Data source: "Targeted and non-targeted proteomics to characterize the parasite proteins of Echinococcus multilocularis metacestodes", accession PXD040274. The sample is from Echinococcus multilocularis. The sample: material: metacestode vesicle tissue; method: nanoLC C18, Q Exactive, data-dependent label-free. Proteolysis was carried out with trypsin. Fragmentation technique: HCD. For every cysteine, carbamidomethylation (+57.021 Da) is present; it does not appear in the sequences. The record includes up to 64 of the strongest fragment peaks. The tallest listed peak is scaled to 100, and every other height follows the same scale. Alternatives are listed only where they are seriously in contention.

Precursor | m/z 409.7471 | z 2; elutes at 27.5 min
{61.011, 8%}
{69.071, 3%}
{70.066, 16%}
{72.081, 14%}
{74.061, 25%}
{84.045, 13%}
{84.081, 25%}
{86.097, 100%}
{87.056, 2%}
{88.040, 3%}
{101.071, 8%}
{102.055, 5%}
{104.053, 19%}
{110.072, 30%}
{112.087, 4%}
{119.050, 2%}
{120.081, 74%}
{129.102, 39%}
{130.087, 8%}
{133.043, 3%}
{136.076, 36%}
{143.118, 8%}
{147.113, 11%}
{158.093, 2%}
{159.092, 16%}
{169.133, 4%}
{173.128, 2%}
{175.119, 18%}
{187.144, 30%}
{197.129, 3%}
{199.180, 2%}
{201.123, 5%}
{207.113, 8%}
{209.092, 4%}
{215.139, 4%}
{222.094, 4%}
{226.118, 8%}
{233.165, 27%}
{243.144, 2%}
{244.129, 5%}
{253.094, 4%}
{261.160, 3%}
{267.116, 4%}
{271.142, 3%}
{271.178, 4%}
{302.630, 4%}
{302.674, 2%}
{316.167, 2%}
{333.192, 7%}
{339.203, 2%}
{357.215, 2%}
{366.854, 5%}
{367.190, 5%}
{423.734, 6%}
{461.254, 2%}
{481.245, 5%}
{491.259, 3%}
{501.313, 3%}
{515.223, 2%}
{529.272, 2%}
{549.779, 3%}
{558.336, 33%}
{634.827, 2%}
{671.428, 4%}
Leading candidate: FLGGGVLR (confident)
Theoretical neutral mass: 817.4810 Da; Cleavages seen: 3 of 7; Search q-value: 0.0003; Source protein: poly(ADP-ribose) glycohydrolase (EmuJ_000459600, A0A068Y597); Residues: 327-334; Neutral mass: 817.480 Da; Order not shown by the fragments: F1-L2, G4-L7
Peak assignments:
{61.011, 8%} (?)
{69.071, 3%} (?)
{70.066, 16%} (?)
{72.081, 14%} (V immonium)
{74.061, 25%} (?)
{84.045, 13%} (?)
{84.081, 25%} (?)
{86.097, 100%} (L/I immonium)
{87.056, 2%} (?)
{88.040, 3%} (?)
{101.071, 8%} (?)
{102.055, 5%} (?)
{104.053, 19%} (?)
{110.072, 30%} (?)
{112.087, 4%} (R-NH3 immonium)
{119.050, 2%} (?)
{120.081, 74%} (F immonium)
{129.102, 39%} (?)
{130.087, 8%} (?)
{133.043, 3%} (?)
{136.076, 36%} (?)
{143.118, 8%} (?)
{147.113, 11%} (?)
{158.093, 2%} (y1-NH3)
{159.092, 16%} (?)
{169.133, 4%} (?)
{173.128, 2%} (?)
{175.119, 18%} (y1)
{187.144, 30%} (?)
{197.129, 3%} (?)
{199.180, 2%} (?)
{201.123, 5%} (?)
{207.113, 8%} (?)
{209.092, 4%} (?)
{215.139, 4%} (?)
{222.094, 4%} (?)
{226.118, 8%} (?)
{233.165, 27%} (a2)
{243.144, 2%} (?)
{244.129, 5%} (?)
{253.094, 4%} (?)
{261.160, 3%} (b2)
{267.116, 4%} (?)
{271.142, 3%} (GGGV internal)
{271.178, 4%} (y2-NH3)
{302.630, 4%} (?)
{302.674, 2%} (?)
{316.167, 2%} (?)
{333.192, 7%} (?)
{339.203, 2%} (?)
{357.215, 2%} (?)
{366.854, 5%} (?)
{367.190, 5%} (?)
{423.734, 6%} (?)
{461.254, 2%} (?)
{481.245, 5%} (?)
{491.259, 3%} (?)
{501.313, 3%} (y5)
{515.223, 2%} (?)
{529.272, 2%} (?)
{549.779, 3%} (?)
{558.336, 33%} (y6)
{634.827, 2%} (?)
{671.428, 4%} (?)